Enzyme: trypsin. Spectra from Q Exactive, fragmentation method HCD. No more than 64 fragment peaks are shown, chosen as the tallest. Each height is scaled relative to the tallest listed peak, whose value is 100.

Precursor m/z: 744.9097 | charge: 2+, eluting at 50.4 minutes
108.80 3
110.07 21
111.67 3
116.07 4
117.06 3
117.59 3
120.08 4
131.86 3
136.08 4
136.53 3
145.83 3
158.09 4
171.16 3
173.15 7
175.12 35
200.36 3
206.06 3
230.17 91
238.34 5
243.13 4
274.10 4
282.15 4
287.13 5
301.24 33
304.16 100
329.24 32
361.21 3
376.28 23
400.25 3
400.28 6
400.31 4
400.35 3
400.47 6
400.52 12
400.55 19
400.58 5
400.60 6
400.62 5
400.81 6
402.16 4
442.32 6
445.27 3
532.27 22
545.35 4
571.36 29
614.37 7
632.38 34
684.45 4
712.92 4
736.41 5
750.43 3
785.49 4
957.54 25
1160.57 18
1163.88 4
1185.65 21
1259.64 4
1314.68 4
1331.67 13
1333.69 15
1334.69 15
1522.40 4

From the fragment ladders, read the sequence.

In neutral form, the 2+ precursor at m/z 744.9097 has a mass of 1487.805 Da.

y series, read from the C-terminus, starting from water plus a proton (19.018):
y1 175.12: +156.10 = R
y2 304.16: +129.04 = E
y4 532.27: +228.11 = a gap (could be D + L/I, or E + V, or M + P, in either order)
y? 1160.57: +628.30 = a gap, left open
Delta mass, final y ion to intact peptide (MH+): 328.24 = V with the terminal +229.16

Here is the b series, read from the N-terminus and starting from a proton (1.007):
b1 329.24: +328.23 = V with the terminal +229.16
b2 442.32: +113.08 = L/I
b3 571.36: +129.04 = E
b4 684.45: +113.09 = L/I
b5 785.49: +101.04 = T
b7 957.54: +172.05 = a gap (could be D + G, in either order)
b9 1185.65: +228.11 = a gap (could be D + L/I, or E + V, or M + P, in either order)
Spacing between the final b ion and MH+ minus water: 285.15 = a gap (could be E + R, or V + W, in either order)

What the steps support is [+229.1629]-VLELT(172.05 Da)(228.11 Da)ER; they leave the rest open. Leu and Ile weigh the same, so both are written L.

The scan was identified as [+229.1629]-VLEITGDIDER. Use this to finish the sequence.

172.05 Da is GD, whose residues add up to 172.048.
228.11 Da is ID, whose residues add up to 228.111.
Its calculated mass is 1487.803 Da, and the precursor gives 1487.805.

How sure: high
Annotated peaks: [(304.16, "y2"), (230.17, "cleaved tag"), (175.12, "y1"), (301.24, "a1"), (329.24, "b1"), (571.36, "b3"), (957.54, "b7"), (532.27, "y4"), (1185.65, "b9"), (1160.57, "y10"), (442.32, "b2"), (287.13, "y2-17"), (158.09, "y1-17"), (785.49, "b5"), (243.13, "int(LE)"), (684.45, "b4"), (274.10, "int(TGD)"), (402.16, "y3-17")]